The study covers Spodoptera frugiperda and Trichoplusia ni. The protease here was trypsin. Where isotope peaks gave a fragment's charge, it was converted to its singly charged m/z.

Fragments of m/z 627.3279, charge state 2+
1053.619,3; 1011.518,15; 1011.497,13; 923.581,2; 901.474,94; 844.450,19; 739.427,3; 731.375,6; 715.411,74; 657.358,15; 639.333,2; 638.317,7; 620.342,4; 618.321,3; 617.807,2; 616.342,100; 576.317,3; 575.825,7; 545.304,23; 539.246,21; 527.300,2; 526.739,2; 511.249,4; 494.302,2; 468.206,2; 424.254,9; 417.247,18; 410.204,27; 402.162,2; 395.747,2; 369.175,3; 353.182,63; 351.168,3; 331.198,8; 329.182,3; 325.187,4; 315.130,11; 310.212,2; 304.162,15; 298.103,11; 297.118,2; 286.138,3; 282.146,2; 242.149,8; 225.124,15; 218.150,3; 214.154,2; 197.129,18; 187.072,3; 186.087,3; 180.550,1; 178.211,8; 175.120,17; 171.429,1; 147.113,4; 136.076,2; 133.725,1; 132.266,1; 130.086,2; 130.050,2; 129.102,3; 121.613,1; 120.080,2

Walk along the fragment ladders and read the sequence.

The precursor at m/z 627.3279 with charge 2+ has a neutral mass of 1252.641 Da.

The y ions, taken from the C-terminus, build up from water plus a proton (19.018):
y1 175.120: +156.102 = R
y2 304.162: +129.042 = E
y3 417.247: +113.085 = L/I
y4 545.304: +128.057 = Q
y5 616.342: +71.038 = A
y6 715.411: +99.069 = V
y7 844.450: +129.039 = E
y8 901.474: +57.024 = G
Whole peptide (MH+) minus the last y ion: 352.17 = an open gap

The b ladder begins at 1.007 (a proton) and is read from the N-terminus:
b ion 225.124: +224.117 = an open gap
b ion 353.182: +128.058 = Q
b ion 410.204: +57.022 = G
b ion 539.246: +129.042 = E
b ion 638.317: +99.071 = V

Sequence with mass gaps: [224.117 Da]QGEVAQLER. Each L may be isoleucine.

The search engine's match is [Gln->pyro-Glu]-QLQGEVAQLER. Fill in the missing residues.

[Gln->pyro-Glu]-QL weighs 224.116, for the gap of 224.117.
Its calculated mass is 1252.641 Da, and the precursor gives 1252.641.

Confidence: 99%
Labelled peaks: 175.120 -> y1, 186.087 -> internal-QG, 187.072 -> internal-GE, 197.129 -> a2, 214.154 -> internal-LQ-CO, 225.124 -> b2, 242.149 -> internal-LQ, 286.138 -> internal-GEV, 297.118 -> internal-QGE-H2O, 304.162 -> y2, 315.130 -> internal-QGE, 325.187 -> a3, 353.182 -> b3, 410.204 -> b4, 417.247 -> y3, 511.249 -> a5, 539.246 -> b5, 545.304 -> y4, 616.342 -> y5, 618.321 -> prec-H2O 2+, 638.317 -> b6, 715.411 -> y6, 844.450 -> y7, 901.474 -> y8, 1011.518 -> y9-H2O